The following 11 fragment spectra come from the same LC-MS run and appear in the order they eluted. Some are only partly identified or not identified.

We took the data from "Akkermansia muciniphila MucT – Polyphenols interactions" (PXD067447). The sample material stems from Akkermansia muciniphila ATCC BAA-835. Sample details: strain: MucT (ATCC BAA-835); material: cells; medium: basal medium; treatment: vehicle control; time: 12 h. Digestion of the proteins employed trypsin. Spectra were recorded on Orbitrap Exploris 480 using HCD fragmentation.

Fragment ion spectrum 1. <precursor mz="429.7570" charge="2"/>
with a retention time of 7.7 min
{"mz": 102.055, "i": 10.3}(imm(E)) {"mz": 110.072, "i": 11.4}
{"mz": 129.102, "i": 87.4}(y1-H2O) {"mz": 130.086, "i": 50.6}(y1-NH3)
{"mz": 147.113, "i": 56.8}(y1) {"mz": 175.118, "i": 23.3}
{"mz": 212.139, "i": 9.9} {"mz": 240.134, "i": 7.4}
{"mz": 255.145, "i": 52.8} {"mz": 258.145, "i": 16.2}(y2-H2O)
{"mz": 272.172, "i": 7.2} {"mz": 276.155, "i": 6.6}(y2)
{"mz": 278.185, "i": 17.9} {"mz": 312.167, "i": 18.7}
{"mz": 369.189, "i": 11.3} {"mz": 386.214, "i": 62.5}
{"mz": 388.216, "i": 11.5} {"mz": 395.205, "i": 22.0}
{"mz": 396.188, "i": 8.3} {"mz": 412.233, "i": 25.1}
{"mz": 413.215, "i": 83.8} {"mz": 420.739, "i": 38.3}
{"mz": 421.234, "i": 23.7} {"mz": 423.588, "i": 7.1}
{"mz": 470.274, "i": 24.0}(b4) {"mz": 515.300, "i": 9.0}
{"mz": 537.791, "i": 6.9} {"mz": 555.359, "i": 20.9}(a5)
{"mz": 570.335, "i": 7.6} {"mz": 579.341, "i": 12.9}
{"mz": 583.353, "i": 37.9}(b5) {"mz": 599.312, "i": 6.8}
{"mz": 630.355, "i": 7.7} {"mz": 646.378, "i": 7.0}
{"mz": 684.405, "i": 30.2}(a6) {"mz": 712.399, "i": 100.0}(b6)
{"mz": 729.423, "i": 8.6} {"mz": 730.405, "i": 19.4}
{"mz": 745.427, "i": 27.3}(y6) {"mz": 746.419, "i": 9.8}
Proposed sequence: IAREIEK, likely; RAIELEK, unlikely
The evidence is split between these peptides.

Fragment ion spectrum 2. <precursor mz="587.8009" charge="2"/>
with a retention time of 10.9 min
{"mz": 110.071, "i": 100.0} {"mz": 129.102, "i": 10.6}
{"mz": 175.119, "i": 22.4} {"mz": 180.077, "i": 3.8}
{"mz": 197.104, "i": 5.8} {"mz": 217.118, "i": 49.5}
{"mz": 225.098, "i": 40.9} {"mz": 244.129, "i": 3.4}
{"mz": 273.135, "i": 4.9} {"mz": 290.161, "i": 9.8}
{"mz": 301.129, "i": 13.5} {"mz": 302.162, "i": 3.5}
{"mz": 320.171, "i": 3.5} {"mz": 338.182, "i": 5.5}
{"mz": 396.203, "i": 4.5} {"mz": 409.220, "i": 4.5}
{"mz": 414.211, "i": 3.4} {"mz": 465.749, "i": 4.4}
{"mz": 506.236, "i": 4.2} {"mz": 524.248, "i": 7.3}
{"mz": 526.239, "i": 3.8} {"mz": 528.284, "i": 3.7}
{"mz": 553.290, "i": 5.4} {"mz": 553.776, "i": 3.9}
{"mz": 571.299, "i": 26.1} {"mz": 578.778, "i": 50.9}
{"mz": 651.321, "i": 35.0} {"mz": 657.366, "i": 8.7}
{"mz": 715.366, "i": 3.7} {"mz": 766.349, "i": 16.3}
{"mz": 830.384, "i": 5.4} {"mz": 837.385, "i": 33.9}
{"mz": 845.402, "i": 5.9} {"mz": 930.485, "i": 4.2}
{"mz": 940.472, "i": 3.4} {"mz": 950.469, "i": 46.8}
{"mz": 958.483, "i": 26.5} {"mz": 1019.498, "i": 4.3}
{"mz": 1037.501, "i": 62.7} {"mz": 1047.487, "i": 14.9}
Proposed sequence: not identified
Part of the spectrum fits: HSLADGAYGQR (2+, m/z 587.78): 175.119 = y1 | 225.098 = b2 | 338.182 = b3 | 409.220 = b4 | 524.248 = b5 | 651.321 = y6 | 766.349 = y7 | 837.385 = y8 | 950.469 = y9 | 1037.501 = y10

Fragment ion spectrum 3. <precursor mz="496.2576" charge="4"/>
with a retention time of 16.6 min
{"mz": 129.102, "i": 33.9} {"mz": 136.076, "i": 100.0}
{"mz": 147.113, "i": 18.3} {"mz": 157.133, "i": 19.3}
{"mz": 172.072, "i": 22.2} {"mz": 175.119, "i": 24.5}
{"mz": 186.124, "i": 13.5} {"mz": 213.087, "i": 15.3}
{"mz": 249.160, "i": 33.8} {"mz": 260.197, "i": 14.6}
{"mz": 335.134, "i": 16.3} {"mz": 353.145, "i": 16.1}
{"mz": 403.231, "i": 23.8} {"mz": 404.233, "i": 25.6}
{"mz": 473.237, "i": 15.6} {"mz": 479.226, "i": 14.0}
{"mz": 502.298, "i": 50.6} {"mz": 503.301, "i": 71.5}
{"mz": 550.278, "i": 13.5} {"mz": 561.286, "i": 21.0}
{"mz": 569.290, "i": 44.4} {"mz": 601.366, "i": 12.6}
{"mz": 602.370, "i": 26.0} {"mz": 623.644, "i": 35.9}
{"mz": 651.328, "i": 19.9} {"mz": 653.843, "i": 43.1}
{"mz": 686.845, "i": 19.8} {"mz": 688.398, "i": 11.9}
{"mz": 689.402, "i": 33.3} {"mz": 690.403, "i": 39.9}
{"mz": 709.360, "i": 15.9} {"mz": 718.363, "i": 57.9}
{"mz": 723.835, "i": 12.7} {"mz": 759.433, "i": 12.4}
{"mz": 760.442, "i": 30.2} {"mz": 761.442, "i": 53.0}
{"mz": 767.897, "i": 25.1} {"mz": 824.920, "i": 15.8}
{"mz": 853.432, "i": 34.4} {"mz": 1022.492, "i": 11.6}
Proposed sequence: unknown
Part of the spectrum fits: ETASVVLDR (2+, m/z 495.27): 175.119 = y1 | 403.231 = y3 | 502.298 = y4 | 601.366 = y5 | 688.398 = y6 | 759.433 = y7

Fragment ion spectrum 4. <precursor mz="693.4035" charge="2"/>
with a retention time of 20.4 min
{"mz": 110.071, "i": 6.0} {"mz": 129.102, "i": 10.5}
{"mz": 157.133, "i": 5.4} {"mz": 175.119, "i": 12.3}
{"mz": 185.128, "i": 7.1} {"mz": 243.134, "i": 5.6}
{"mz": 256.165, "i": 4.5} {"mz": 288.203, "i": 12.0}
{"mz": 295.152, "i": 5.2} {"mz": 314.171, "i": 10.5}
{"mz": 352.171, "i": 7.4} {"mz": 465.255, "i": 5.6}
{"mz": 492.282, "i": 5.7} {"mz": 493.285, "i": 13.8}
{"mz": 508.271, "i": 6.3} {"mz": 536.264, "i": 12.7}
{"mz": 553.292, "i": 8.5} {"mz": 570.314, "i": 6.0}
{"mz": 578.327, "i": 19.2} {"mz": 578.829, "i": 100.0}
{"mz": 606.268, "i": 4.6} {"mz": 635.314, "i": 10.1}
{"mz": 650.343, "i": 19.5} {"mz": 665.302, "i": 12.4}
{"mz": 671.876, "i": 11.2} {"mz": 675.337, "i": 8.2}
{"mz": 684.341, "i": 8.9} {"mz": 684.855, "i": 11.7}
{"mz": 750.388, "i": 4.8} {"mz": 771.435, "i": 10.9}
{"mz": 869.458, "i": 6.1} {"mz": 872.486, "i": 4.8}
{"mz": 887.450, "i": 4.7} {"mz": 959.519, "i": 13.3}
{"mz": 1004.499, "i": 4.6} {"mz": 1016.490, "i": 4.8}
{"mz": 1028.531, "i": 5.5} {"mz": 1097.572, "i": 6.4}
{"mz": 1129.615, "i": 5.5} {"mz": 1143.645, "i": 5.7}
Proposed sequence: unassigned

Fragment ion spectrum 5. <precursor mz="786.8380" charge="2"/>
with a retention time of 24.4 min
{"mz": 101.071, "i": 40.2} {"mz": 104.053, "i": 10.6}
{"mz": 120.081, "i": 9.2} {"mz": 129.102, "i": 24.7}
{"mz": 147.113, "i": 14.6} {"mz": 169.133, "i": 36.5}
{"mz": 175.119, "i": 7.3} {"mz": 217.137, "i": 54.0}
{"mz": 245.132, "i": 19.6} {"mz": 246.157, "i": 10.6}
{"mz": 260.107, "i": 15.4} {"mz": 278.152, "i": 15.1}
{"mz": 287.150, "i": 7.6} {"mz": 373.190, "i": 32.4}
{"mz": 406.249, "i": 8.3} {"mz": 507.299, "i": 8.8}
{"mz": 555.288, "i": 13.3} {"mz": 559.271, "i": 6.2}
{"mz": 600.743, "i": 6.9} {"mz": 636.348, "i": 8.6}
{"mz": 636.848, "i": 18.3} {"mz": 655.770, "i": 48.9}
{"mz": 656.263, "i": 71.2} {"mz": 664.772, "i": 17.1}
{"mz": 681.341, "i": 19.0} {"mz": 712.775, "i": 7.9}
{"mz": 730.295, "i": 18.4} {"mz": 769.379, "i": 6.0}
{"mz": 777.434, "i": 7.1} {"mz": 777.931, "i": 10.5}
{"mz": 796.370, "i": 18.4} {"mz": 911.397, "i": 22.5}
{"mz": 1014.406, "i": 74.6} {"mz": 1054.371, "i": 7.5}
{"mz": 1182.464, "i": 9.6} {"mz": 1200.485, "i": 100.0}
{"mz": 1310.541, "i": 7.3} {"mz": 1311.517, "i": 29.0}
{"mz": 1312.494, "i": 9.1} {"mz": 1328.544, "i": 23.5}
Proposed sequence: no reliable match

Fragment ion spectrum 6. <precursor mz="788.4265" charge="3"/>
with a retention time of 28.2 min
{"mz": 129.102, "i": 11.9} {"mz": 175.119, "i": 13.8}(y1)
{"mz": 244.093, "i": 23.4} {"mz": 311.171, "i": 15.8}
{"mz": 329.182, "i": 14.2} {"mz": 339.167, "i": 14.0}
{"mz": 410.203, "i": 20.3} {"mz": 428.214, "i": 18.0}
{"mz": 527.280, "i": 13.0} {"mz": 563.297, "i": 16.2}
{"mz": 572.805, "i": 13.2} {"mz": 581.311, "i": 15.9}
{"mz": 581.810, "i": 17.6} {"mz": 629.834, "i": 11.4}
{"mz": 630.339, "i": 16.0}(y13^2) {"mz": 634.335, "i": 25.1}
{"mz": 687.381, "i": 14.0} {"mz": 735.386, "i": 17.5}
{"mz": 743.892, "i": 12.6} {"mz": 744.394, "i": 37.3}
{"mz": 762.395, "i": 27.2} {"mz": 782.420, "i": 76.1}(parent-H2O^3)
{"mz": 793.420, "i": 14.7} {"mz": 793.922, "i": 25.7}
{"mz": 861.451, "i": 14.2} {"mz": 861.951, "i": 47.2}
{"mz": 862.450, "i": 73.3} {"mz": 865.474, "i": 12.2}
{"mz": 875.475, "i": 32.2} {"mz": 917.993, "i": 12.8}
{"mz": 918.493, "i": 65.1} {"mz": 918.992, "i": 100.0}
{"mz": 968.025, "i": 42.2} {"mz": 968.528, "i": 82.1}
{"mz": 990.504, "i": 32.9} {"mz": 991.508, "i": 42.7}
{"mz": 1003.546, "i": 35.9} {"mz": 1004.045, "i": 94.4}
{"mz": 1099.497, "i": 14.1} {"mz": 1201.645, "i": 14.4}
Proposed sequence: TGTLINGAYGRAGATARVTASQAR, possible

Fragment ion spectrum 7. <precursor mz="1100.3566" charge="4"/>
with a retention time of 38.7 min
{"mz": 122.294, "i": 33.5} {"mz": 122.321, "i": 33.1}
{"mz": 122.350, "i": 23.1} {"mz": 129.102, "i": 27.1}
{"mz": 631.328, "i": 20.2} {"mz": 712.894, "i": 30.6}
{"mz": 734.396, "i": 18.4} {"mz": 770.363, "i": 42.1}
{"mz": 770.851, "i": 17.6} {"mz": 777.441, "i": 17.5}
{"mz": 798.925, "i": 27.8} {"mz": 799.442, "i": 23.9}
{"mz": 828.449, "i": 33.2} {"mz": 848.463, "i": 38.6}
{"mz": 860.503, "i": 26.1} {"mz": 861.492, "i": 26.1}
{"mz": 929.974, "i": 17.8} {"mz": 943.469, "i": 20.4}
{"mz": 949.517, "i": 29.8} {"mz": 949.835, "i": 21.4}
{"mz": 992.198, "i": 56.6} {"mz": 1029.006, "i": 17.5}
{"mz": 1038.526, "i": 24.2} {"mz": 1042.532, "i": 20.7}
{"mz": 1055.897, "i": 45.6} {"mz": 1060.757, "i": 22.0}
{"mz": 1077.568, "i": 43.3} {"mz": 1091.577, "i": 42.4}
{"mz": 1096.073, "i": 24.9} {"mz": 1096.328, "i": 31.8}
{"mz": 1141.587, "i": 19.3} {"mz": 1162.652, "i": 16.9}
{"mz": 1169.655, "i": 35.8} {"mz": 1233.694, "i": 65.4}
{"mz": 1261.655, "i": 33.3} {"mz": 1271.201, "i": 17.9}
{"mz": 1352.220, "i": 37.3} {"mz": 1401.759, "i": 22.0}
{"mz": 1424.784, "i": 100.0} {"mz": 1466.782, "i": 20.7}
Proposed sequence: unknown

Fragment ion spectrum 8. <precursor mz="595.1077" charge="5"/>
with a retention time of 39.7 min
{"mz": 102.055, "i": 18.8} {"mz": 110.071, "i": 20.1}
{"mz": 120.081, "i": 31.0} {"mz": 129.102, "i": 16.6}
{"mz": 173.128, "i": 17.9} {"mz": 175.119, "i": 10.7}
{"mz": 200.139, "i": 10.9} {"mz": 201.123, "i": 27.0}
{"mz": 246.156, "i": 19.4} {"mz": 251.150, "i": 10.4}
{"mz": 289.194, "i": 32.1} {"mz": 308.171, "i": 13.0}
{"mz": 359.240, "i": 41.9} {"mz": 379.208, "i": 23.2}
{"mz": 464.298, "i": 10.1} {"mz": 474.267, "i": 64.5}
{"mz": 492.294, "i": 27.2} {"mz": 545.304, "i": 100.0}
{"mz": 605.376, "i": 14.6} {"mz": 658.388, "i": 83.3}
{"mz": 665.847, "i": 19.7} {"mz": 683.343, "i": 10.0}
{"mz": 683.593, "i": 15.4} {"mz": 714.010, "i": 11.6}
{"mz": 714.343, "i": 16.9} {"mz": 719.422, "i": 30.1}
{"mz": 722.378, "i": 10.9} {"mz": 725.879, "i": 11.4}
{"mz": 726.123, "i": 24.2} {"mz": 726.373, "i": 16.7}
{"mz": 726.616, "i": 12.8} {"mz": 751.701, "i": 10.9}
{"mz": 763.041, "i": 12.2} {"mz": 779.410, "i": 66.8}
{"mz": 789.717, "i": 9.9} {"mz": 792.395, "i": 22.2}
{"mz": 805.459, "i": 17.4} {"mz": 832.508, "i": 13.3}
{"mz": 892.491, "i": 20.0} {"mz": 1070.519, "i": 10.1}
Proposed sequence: unknown

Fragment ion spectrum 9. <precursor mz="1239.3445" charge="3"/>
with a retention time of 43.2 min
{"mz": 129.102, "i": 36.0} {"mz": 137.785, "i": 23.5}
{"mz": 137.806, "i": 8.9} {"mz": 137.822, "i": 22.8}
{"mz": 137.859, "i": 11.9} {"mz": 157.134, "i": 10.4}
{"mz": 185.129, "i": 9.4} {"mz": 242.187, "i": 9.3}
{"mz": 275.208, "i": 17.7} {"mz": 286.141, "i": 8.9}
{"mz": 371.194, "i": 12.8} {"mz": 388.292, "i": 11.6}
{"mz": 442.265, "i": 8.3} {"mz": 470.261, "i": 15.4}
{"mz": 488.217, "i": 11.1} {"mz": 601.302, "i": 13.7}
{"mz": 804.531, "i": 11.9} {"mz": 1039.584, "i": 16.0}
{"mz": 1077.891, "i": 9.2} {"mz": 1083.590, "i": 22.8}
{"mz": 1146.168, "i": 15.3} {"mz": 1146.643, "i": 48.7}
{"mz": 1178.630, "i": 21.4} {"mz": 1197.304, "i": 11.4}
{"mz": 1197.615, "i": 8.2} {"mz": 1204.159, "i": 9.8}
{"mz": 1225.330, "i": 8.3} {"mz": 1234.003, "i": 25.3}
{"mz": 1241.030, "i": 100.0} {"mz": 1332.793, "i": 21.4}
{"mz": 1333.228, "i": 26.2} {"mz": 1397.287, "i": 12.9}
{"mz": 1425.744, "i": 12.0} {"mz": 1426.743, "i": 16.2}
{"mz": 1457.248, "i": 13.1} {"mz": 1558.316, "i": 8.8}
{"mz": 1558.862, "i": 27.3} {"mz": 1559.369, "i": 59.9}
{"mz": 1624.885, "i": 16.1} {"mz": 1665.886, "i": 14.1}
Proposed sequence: unknown
Part of the spectrum fits: AIGEVMPNLKGSLNGASFRVPTPTGSLTDFVAVLKK (3+, m/z 1239.02): 185.129 = b2 | 275.208 = y2 | 371.194 = b4 | 388.292 = y3 | 470.261 = b5 | 601.302 = b6 | 804.531 = y7

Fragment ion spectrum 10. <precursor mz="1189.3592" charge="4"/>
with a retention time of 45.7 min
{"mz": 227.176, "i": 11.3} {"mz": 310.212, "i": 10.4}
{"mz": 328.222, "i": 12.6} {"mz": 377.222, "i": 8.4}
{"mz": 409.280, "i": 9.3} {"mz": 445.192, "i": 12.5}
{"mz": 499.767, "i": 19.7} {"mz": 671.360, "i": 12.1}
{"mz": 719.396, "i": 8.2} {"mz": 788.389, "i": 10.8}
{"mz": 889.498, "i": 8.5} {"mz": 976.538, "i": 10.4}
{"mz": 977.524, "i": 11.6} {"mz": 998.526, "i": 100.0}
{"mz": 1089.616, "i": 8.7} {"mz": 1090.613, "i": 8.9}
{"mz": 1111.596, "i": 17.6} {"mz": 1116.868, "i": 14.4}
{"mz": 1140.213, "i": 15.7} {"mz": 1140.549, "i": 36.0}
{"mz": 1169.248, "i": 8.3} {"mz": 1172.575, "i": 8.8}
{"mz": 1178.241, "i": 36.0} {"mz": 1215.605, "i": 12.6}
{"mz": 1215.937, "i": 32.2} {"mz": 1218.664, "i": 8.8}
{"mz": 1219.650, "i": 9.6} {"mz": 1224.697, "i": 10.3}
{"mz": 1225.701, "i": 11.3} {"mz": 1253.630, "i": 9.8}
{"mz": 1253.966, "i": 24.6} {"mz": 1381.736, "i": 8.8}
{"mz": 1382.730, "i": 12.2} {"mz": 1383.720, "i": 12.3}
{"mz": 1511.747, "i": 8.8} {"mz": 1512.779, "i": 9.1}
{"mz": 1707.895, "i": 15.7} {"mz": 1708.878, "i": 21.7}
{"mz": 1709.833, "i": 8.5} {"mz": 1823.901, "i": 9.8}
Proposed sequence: unassigned

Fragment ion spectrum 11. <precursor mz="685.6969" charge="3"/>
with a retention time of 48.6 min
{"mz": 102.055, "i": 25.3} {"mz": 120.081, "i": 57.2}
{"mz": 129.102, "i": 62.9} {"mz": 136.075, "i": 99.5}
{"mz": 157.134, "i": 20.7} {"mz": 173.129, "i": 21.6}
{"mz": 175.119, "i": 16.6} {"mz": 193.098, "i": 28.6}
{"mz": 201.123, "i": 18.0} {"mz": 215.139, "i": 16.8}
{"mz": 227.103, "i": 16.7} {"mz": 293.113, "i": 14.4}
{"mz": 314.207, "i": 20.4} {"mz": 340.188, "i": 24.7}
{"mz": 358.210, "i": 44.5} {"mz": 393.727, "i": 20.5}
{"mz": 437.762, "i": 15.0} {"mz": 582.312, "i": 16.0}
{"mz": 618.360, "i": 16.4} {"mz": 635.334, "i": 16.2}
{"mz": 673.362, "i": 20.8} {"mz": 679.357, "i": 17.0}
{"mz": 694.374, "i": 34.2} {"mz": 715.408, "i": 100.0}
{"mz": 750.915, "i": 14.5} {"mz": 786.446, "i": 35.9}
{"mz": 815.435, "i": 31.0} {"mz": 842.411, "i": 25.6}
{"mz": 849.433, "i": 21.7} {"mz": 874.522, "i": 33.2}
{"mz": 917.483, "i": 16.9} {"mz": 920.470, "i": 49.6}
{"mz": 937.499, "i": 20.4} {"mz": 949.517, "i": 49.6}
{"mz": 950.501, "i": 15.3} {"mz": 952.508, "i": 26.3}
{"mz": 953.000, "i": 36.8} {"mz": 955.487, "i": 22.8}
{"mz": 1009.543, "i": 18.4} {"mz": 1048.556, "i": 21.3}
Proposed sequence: no confident match